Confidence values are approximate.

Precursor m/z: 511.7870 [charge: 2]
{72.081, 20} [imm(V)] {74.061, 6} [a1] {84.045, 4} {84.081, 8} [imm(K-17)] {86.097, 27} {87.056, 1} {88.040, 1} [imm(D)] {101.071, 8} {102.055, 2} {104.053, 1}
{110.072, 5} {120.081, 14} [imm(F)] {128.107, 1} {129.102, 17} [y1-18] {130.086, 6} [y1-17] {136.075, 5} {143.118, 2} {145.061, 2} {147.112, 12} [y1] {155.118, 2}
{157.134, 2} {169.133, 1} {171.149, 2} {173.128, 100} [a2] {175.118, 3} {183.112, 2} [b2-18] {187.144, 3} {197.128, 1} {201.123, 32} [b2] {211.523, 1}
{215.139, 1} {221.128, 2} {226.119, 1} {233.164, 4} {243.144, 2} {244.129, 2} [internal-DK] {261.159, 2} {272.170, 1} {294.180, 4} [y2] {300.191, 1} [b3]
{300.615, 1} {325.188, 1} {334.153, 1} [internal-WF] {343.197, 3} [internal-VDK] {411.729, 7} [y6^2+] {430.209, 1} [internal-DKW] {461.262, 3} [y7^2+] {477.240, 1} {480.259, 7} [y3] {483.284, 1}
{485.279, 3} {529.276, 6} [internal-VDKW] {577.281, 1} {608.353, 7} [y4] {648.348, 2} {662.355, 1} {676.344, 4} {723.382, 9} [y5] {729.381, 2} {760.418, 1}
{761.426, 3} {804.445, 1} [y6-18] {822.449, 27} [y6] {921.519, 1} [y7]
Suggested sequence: TVVDKWFK, probability 99%
Share of listed intensity explained: 73%
Bond coverage: 7 of 7
Protein: Cystathionine beta-synthase (CBS, P35520)
Position in protein: 318-325
Taxon: Homo sapiens
Neutral mass: 1021.559 Da

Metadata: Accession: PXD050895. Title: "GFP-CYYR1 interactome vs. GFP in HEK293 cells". Taxonomy: Homo sapiens. Conditions of this sample: strain: HEK293; material: cell lysate; extract: GFP-Trap affinity pull-down. The proteins had been digested by trypsin. MS instrument: Q Exactive HF-X | fragmentation: HCD.